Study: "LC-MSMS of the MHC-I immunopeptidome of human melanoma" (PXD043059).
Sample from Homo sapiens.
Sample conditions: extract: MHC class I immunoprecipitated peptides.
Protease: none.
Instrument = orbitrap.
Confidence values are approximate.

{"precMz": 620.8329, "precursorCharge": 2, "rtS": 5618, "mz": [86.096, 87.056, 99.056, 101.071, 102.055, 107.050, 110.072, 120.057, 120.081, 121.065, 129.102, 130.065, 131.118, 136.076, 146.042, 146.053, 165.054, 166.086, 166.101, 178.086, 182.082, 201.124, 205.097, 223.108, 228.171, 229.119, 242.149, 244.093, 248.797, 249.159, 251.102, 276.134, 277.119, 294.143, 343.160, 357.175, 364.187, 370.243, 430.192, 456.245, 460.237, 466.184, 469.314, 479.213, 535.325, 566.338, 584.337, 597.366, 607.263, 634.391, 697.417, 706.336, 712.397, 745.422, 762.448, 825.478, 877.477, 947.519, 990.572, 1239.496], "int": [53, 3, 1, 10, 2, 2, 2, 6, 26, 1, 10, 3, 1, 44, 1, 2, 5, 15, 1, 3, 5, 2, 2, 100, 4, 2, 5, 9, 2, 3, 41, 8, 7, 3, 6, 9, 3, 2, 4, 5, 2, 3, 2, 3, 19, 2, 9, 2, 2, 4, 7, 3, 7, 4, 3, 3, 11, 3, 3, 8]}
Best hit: SYLDQVKLQF (confident)
Chemical formula: C58H89N13O17; Monoisotopic mass: 1239.6499 Da; Bonds covered: 7 of 9; Organism: Homo sapiens; Measured neutral mass: 1239.651 Da
Fragment annotation:
166.086,y(1)
294.143,y(2)
535.325,y(4)
634.391,y(5)
762.448,y(6)
877.477,y(7)
251.102,b(2)
364.187,b(3)
479.213,b(4)
706.336,b(6)
947.519,b(8)
276.134,y(2)-H2O
277.119,y(2)-NH3
745.422,y(6)-NH3
223.108,a(2)
201.124,int. LD-CO
228.171,int. VK
229.119,int. LD
242.149,int. LQ
244.093,int. DQ
343.160,int. DQV
357.175,int. LDQ
370.243,int. KLQ
456.245,int. LDQV
469.314,int. QVKL
86.096,imm(L/I)
101.071,imm(Q)
120.081,imm(F)
136.076,imm(Y)